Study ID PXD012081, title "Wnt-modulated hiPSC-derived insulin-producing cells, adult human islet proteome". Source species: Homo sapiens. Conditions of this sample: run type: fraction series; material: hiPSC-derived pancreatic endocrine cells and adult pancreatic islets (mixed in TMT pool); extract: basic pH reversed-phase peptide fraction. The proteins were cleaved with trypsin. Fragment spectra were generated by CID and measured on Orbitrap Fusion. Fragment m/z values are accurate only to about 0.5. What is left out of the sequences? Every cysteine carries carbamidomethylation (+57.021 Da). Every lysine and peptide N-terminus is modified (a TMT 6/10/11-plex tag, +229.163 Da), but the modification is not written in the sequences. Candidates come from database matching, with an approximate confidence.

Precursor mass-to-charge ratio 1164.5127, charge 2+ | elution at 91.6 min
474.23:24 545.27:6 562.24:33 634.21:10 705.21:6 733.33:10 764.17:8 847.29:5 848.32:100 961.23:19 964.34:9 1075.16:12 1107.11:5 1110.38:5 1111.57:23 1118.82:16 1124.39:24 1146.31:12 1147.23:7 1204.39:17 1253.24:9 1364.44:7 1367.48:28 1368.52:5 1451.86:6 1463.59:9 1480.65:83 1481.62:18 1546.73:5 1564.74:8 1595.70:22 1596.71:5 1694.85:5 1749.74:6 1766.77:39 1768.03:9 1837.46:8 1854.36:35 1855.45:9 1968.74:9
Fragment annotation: 474.23 -> b2 | 545.27 -> y4-NH3 | 562.24 -> y4 | 634.21 -> b3 | 705.21 -> a4 | 733.33 -> b4 | 764.17 -> y6 | 848.32 -> b5 | 961.23 -> b6 | 964.34 -> y8 | 1075.16 -> b7 | 1124.39 -> y9 | 1204.39 -> b8 | 1253.24 -> y10 | 1364.44 -> b9 | 1367.48 -> y11 | 1368.52 -> y11 13C | 1463.59 -> y12-NH3 | 1480.65 -> y12 | 1481.62 -> y12 13C | 1546.73 -> b11-H2O | 1564.74 -> b11 | 1595.70 -> y13 | 1596.71 -> y13 13C | 1694.85 -> y14 | 1749.74 -> b13-NH3 | 1766.77 -> b13 | 1854.36 -> y15 | 1855.45 -> y15 13C
Matches:
1. EDCVDINECSLSDNLCR - very high
PTMs: only the fixed ones
Molecular formula: C88[13C]4H151N26[15N]O37S3
Calculated monoisotopic mass: 2327.0031 Da
Error: +3.3 ppm
Explained intensity: 85%
Backbone bonds with an ion: 10 of 16
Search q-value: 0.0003
Source protein: Fibrillin-2 (FBN2, P35556)
Position in protein: 1196-1212
Species: Homo sapiens
Precursor neutral mass: 2327.011 Da
Order not fixed by the main ion series: E1-D2, S10-L11, S12-D13, N14-R17